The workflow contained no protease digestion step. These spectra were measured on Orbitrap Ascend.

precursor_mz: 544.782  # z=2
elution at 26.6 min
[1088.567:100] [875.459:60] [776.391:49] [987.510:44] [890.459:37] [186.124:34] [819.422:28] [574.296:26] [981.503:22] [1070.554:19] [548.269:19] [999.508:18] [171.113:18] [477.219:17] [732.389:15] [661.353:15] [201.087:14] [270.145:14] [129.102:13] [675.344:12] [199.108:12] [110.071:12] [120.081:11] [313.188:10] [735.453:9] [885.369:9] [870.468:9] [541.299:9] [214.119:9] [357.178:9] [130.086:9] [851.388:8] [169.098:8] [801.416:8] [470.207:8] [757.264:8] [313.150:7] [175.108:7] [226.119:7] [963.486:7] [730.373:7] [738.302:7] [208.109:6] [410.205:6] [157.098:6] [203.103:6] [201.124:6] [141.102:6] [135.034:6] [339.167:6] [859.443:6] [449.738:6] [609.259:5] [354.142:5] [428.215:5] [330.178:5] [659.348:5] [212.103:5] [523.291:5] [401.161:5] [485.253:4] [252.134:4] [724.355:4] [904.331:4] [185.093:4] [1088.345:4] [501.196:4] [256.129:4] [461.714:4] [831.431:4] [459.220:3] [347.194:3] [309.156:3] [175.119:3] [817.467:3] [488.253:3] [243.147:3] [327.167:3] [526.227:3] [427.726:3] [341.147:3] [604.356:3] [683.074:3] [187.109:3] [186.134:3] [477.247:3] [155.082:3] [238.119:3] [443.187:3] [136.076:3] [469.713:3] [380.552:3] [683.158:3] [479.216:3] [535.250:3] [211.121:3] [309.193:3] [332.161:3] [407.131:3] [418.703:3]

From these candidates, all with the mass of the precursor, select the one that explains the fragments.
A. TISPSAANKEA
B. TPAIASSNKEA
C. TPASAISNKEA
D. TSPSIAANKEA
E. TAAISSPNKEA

C; TPASAISNKEA. Totals of matched b and y ions: 4 for A, 10 for B, 14 for C, 4 for D and 4 for E.

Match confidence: 99%
Peak assignments: 347.194 y3, 548.269 y5, 661.353 y6, 732.389 y7, 819.422 y8, 890.459 y9, 987.510 y10, 199.108 b2, 270.145 b3, 357.178 b4, 428.215 b5, 541.299 b6, 870.468 b9, 999.508 b10, 201.087 y2-18, 801.416 y8-18, 485.253 y10-18^2, 252.134 b3-18, 339.167 b4-18, 410.205 b5-18, 523.291 b6-18, 981.503 b10-18, 171.113 a2, 1088.567 precursor, 238.119 internal PAS-18, 256.129 internal PAS, 327.167 internal PASA, 330.178 internal SNK, 459.220 internal SNKE
Likely co-fragmented peptide: TTFEHAHNM (2+), giving 203.103 b2, 401.161 y3, 479.216 b4, 609.259 y5, 738.302 y6, 885.369 y7